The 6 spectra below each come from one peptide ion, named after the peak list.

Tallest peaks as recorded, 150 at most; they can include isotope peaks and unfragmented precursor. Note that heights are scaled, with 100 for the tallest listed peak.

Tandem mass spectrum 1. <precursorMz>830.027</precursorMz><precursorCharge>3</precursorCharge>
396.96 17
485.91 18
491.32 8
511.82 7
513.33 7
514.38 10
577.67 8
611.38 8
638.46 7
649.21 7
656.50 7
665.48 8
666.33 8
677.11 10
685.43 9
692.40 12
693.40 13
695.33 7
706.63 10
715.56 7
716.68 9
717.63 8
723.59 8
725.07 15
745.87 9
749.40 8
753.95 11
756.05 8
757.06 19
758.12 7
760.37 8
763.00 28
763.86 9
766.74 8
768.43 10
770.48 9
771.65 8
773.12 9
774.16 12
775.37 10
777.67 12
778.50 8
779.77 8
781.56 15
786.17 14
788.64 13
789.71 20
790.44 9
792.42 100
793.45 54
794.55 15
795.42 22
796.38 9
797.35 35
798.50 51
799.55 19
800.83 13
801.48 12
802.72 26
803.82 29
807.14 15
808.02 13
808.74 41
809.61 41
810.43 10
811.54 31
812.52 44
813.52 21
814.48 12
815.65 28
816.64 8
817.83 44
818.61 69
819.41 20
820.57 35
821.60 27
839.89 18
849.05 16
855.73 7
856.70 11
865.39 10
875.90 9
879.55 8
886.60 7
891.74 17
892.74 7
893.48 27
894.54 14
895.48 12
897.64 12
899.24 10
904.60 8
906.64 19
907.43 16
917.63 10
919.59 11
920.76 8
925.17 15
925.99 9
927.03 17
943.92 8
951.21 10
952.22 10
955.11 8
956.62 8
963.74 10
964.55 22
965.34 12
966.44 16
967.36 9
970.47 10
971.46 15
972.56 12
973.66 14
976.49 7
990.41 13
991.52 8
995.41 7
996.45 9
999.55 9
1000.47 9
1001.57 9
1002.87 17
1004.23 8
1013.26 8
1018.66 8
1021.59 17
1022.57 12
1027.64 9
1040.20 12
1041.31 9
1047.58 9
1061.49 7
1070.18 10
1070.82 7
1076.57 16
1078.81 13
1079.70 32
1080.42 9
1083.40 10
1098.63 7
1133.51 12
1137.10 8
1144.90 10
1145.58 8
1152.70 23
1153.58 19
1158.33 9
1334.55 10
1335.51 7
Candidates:
1) SPFDDDTGRDDLNM[Oxidation]TPGFSQTR [secure, 99%]
Calculated mass: 2487.0608 Da
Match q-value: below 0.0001
Order taken from the database: S1-P2, F3-D4, T7-R9, S19-R22
Peaks accounted for:
491.32,y4
638.46,y5
695.33,y6
792.42,y7
893.48,y8
749.40,y13^2
906.64,y16^2
1021.59,y18^2
1152.70,y20^2
677.11,b6
611.38,b11^2
1334.55,b12
725.07,b13^2
798.50,b14^2
849.05,b15^2
999.55,b18^2
760.37,b7-H2O
649.21,a6
897.64,b16^2 or y16-H2O^2
793.45,y7 isotope
894.54,y8 isotope
1335.51,b12 isotope

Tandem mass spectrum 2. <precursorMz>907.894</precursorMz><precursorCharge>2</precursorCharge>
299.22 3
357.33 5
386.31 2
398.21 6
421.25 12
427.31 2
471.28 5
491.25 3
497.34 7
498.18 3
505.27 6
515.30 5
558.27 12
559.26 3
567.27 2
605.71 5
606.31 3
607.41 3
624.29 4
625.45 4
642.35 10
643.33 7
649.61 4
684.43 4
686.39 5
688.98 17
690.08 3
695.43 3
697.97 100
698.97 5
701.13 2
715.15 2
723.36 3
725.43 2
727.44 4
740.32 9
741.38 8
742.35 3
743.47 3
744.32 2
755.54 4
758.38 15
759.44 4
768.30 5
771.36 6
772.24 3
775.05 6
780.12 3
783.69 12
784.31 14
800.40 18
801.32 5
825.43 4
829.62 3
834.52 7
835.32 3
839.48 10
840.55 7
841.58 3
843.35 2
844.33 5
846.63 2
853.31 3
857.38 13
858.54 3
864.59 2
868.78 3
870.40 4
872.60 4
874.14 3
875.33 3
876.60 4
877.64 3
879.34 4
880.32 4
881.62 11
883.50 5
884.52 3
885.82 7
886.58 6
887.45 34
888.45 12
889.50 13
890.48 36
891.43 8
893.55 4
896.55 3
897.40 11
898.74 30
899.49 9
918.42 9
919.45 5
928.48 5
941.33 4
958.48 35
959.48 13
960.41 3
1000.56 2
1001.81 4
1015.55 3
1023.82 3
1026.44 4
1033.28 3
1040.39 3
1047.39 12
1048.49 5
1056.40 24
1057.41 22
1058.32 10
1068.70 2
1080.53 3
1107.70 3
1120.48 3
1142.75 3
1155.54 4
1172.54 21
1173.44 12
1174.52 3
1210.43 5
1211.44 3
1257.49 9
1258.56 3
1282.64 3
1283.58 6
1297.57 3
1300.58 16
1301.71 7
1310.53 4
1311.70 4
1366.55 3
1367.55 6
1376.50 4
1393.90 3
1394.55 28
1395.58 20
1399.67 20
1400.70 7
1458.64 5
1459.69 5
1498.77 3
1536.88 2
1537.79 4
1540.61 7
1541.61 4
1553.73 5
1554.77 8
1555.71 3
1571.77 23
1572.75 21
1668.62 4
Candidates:
1) FTGDPSYEFEHTEQK [secure, 99%]
Calculated mass: 1813.7795 Da
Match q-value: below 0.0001
Order taken from the database: F1-T2, G3-D4, T12-E13
Peaks accounted for:
505.27,y4
642.35,y5
771.36,y6
918.42,y7
1047.39,y8
1210.43,y9
1297.57,y10
1394.55,y11
697.97,y11^2
784.31,y13^2
421.25,b4
768.30,b7
897.40,b8
1310.53,b11
1540.61,b13
1668.62,b14
624.29,y5-H2O
688.98,y11-H2O^2
879.34,b8-H2O
1026.44,b9-H2O
740.32,a7
898.74,precursor-H2O^2
772.24,y6 isotope
919.45,y7 isotope
1048.49,y8 isotope
1211.44,y9 isotope
1395.58,y11 isotope
1541.61,b13 isotope

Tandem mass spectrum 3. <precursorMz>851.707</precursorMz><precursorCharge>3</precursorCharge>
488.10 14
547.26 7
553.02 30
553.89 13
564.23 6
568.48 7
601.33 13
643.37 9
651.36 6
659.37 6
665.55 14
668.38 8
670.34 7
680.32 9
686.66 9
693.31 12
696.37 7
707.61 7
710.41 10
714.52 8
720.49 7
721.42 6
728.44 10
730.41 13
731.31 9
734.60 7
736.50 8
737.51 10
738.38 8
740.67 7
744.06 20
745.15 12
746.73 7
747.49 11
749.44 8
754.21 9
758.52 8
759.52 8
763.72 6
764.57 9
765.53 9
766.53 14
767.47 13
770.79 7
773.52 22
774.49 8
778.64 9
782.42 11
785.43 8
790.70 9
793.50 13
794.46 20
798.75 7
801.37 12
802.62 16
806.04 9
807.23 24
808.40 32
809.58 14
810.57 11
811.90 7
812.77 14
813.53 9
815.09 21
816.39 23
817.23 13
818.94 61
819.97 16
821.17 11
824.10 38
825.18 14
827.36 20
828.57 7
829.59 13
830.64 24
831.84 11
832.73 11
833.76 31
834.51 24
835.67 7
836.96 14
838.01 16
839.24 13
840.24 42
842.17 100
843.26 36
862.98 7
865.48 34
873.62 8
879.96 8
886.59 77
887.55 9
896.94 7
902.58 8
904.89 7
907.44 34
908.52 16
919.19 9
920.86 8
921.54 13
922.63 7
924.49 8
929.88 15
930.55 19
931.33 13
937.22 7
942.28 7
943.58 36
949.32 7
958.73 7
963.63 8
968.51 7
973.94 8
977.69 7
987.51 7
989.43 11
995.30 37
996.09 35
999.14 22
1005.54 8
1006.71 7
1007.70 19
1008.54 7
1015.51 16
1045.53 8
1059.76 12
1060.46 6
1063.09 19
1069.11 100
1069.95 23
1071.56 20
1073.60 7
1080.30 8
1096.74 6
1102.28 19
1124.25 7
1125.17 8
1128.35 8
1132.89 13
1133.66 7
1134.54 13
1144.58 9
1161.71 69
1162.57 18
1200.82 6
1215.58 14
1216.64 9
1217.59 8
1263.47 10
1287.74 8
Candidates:
1) C[Carbamidomethyl]AGQFMEPTHMENIVDQETSTK [secure, 99%]
Calculated mass: 2552.0982 Da
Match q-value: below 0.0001
Order taken from the database: C1-A2, G3-Q4, P8-T9, H10-M11, N13-I14, Q17-K22
Peaks accounted for:
693.31,y6
808.40,y7
907.44,y8
1134.54,y10
1263.47,y11
766.53,y13^2
865.48,y15^2
929.88,y16^2
1069.11,y18^2
1161.71,y20^2
564.23,b5
710.41,b12^2
824.10,b14^2
995.30,b17^2 or y17^2
809.58,y7 isotope
908.52,y8 isotope

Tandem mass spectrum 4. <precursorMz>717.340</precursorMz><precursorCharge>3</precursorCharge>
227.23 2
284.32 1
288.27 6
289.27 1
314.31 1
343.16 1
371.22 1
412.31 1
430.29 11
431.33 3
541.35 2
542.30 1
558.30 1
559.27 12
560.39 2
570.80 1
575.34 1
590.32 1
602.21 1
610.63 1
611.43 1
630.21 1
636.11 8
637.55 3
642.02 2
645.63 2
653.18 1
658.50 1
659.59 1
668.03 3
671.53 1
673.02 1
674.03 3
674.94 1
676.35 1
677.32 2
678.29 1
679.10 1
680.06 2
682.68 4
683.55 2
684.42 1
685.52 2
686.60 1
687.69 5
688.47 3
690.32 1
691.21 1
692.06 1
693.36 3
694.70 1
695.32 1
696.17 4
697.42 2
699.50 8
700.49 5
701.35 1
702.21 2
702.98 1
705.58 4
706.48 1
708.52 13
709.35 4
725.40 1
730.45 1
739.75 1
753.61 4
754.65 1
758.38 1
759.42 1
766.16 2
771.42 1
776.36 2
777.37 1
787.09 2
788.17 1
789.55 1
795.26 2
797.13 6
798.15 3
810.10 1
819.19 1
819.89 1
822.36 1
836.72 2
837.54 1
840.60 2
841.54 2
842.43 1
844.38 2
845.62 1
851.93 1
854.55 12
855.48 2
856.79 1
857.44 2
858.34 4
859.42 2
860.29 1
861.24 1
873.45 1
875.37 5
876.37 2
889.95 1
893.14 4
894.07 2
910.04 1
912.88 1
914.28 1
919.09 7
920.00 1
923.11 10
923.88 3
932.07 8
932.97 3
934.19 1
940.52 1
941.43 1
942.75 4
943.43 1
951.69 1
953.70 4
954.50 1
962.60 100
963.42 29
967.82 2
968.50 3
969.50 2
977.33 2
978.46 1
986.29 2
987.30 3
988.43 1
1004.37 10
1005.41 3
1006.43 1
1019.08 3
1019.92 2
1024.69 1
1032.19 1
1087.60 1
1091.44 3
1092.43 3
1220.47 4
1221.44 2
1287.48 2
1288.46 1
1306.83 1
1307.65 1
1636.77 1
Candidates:
1) LLSEDSMTSDNNPTNKDIR [secure, 99%]
Calculated mass: 2148.9957 Da
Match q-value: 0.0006
Order taken from the database: S6-M7, S9-D17, I18-R19
Peaks accounted for:
288.27,y2
637.55,y11^2
687.69,y12^2
797.13,y14^2
854.55,y15^2
919.09,y16^2
962.60,y17^2
1019.08,y18^2
227.23,b2
932.07,b17^2
636.11,y17-H2O^3
430.29,b8-H2O^2
923.11,b17-H2O^2

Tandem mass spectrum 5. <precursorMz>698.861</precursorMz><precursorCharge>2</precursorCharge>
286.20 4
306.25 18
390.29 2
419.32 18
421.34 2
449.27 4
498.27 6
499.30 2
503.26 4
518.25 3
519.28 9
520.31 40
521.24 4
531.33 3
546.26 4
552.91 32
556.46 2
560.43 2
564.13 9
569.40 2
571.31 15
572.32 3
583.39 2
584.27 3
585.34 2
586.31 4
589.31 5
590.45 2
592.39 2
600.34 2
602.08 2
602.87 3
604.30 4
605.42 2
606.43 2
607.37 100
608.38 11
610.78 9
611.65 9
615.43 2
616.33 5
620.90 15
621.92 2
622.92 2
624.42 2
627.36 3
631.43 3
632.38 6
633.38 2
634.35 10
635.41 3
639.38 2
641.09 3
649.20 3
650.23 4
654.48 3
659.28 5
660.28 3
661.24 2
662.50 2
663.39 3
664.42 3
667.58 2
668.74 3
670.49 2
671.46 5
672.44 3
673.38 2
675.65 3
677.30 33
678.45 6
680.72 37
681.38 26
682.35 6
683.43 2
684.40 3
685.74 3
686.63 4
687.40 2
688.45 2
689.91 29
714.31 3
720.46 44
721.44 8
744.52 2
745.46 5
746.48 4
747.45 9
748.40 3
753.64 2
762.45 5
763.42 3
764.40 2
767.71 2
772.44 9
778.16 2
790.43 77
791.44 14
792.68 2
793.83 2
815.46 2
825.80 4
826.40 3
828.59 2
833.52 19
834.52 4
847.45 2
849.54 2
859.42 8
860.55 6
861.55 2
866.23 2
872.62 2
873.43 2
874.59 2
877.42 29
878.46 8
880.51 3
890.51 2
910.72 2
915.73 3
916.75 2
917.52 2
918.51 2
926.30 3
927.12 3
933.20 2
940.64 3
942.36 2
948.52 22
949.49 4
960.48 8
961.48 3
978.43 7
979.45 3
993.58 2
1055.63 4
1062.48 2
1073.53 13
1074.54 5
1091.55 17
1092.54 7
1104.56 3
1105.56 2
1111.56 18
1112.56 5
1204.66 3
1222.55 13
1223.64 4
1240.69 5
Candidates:
1) GVEYDLLSTLMR [secure, 99%]
Calculated mass: 1395.7068 Da
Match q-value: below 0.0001
Species: Magallana gigas
Order taken from the database: G1-V2
Peaks accounted for:
306.25,y2
419.32,y3
520.31,y4
607.37,y5
720.46,y6
833.52,y7
948.52,y8
1111.56,y9
1240.69,y10
620.90,y10^2
286.20,b3
449.27,b4
564.13,b5
677.30,b6
790.43,b7
877.42,b8
978.43,b9
1091.55,b10
1222.55,b11
503.26,y4-NH3
589.31,y5-H2O
815.46,y7-H2O
546.26,b5-H2O
659.28,b6-H2O
772.44,b7-H2O
859.42,b8-H2O
960.48,b9-H2O
1073.53,b10-H2O
1204.66,b11-H2O
689.91,precursor-H2O^2
521.24,y4 isotope
590.45,y5-H2O isotope
608.38,y5 isotope
660.28,b6-H2O isotope
678.45,b6 isotope
721.44,y6 isotope
791.44,b7 isotope
834.52,y7 isotope
878.46,b8 isotope
949.49,y8 isotope
961.48,b9-H2O isotope
979.45,b9 isotope
1074.54,b10-H2O isotope
1092.54,b10 isotope
1112.56,y9 isotope

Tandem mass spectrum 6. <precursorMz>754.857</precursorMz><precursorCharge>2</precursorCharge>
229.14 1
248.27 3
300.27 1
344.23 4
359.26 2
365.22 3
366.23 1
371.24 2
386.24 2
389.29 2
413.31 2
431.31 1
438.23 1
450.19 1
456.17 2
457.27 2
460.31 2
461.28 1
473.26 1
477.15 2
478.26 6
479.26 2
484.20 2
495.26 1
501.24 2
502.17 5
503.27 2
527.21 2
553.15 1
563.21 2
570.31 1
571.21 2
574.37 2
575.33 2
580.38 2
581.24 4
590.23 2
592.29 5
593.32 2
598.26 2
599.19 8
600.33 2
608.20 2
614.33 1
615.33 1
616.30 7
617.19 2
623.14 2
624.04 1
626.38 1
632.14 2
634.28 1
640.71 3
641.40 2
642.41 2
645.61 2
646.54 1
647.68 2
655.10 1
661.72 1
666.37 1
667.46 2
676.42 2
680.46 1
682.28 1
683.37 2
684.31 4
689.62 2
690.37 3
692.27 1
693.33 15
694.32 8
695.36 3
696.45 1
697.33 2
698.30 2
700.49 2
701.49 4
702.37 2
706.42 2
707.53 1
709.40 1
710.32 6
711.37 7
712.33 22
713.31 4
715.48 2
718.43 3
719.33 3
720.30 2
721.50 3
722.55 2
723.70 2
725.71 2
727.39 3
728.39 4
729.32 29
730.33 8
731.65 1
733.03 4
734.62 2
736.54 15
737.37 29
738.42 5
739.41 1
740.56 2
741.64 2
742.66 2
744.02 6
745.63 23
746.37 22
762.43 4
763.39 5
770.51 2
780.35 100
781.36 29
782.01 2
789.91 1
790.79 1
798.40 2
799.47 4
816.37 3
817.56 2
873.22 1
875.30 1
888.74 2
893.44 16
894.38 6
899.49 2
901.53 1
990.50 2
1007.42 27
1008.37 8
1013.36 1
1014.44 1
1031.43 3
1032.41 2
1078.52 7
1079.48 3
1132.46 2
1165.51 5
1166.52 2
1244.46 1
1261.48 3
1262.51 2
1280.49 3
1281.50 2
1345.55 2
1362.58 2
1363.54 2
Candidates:
1) LDDSANISTNTETK [secure, 99%]
Calculated mass: 1507.7002 Da
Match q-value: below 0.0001
Species: Magallana gigas
Order taken from the database: L1-D2, T11-E12
Peaks accounted for:
248.27,y2
478.26,y4
592.29,y5
693.33,y6
780.35,y7
893.44,y8
1007.42,y9
1078.52,y10
1165.51,y11
1280.49,y12
344.23,b3
502.17,b5
616.30,b6
729.32,b7
816.37,b8
1031.43,b10
1261.48,b12
1362.58,b13
575.33,y5-NH3
762.43,y7-H2O
763.39,y7-NH3
990.50,y9-NH3
484.20,b5-H2O
599.19,b6-NH3
711.37,b7-H2O
712.33,b7-NH3
798.40,b8-H2O
745.63,precursor-H2O^2
479.26,y4 isotope
503.27,b5 isotope
593.32,y5 isotope
600.33,b6-NH3 isotope
617.19,b6 isotope
694.32,y6 isotope
713.31,b7-NH3 isotope
730.33,b7 isotope
781.36,y7 isotope
894.38,y8 isotope
1008.37,y9 isotope
1032.41,b10 isotope
1079.48,y10 isotope
1166.52,y11 isotope
1262.51,b12 isotope
1281.50,y12 isotope
1363.54,b13 isotope

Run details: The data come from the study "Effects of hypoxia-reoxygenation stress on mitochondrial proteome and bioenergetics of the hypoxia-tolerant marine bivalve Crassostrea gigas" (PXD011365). The sample comes from Magallana gigas. Proteolysis: trypsin. Fragment m/z values are accurate only to about 0.5.